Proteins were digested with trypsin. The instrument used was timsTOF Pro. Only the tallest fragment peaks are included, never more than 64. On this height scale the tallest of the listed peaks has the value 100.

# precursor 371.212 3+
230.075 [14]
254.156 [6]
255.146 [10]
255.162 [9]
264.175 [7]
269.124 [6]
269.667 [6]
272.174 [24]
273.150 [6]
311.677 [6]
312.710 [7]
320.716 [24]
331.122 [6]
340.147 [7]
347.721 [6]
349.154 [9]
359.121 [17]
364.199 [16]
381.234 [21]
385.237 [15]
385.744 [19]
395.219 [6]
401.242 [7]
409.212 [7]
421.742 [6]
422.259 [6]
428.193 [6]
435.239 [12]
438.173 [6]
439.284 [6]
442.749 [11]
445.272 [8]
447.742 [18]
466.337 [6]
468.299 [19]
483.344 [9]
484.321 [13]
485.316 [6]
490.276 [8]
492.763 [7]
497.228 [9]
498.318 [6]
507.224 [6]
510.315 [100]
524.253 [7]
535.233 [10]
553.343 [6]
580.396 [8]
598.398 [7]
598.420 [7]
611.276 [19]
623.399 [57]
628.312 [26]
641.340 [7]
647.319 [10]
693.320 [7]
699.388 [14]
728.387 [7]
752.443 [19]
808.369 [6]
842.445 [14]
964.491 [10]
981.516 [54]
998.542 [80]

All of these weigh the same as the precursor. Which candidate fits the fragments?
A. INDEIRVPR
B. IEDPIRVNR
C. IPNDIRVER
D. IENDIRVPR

(A)
Series b and y, matched ions: 6 for A, 1 for B, 1 for C and 4 for D.

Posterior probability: 0.99
Peak labels: 230.075 int. ND, 255.146 y2-NH3, 264.175 y4^2, 272.174 y2, 320.716 y5^2, 359.121 int. NDE, 385.237 y6^2, 442.749 y7^2, 510.315 y4-NH3, 623.399 y5-NH3, 752.443 y6-NH3, 981.516 y8-NH3, 998.542 y8